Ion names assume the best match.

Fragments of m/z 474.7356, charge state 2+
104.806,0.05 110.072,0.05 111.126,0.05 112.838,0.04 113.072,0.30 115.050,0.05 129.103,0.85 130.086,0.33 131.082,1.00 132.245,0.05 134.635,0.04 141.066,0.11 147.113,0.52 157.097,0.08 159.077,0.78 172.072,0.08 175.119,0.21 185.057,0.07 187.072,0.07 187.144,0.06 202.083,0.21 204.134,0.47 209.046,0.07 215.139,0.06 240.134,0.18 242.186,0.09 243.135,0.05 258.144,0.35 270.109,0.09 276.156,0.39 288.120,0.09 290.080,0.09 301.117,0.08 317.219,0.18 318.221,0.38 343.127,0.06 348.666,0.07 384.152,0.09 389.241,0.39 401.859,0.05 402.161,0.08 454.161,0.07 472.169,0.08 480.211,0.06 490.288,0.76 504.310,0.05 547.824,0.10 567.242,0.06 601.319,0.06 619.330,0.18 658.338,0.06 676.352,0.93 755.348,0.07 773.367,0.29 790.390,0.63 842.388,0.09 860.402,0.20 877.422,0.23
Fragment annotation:
mz,ion
147.113,y1 +K
276.156,y2 +E
389.241,y3 +L
490.288,y4 +T
619.330,y5 +E
676.352,y6 +G
790.390,y7 +N
877.422,y8 +S
159.077,b2 +AS
129.103,y1-18
130.086,y1-17
258.144,y2-18
601.319,y5-18
658.338,y6-18
773.367,y7-17
860.402,y8-17
141.066,b2-18
131.082,a2
172.072,NG internal
187.072,GE internal
187.144,TL-28 internal
202.083,SN internal
215.139,TL internal
243.135,LE internal
270.109,GET-18 internal
288.120,GET internal
301.117,NGE internal
402.161,NGET internal
Proposed peptides:
#1 ASNGETLEK 99%
Mods: none; Monoisotopic mass: 947.4560 Da; Precursor mass error: +0.7 ppm; Matched intensity: 73%; Protein: Migration and invasion enhancer 1 (MIEN1, Q9BRT3); Protein positions: 96-104; Stretches of unproven order: none

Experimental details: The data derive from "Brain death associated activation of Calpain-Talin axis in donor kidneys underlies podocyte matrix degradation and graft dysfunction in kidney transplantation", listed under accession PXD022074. Species: Homo sapiens. Recorded for this sample: run type: fraction series; material: kidney cortex biopsy, pooled; fraction: gel slice 23. Digestion was done with trypsin. Instrument used: Q Exactive HF.